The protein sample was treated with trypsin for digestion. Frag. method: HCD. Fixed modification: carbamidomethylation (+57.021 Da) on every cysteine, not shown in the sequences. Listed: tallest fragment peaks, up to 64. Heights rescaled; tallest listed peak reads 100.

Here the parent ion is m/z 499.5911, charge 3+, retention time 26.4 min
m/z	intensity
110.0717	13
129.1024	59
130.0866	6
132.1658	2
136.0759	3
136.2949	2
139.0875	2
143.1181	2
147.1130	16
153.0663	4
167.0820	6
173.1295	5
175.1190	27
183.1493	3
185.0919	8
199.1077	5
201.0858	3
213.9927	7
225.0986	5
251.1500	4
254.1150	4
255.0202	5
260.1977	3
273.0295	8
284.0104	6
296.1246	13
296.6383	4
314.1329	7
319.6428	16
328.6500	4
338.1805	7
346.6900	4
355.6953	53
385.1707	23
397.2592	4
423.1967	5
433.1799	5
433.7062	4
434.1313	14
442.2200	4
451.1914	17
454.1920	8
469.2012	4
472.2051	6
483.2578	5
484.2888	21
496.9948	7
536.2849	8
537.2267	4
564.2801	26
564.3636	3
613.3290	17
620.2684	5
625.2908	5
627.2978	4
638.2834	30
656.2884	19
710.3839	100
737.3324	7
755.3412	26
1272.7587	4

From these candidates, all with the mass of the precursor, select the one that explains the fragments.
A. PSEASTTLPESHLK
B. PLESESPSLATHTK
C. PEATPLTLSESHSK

Choice A (PSEASTTLPESHLK). Series b and y, matched ions: 11 for A, 1 for B and 2 for C.

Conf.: firm, 99%
Identified fragments: Imm-H at 110.07, y(1)-H2O at 129.10, y(1)-NH3 at 130.09, y(1) at 147.11, b(2)-H2O at 167.08, b(2) at 185.09, int EA at 201.09, int SH at 225.10, int HL at 251.15, y(2) at 260.20, b(3)-H2O at 296.12, b(3) at 314.13, int SHL at 338.18, y(6)-H2O²⁺ at 346.69, y(6)²⁺ at 355.70, b(4) at 385.17, y(3) at 397.26, int PESH at 451.19, b(5)-H2O at 454.19, b(5) at 472.21, y(4) at 484.29, int PESHL at 564.28, y(5) at 613.33, b(7)-H2O at 656.29, y(6) at 710.38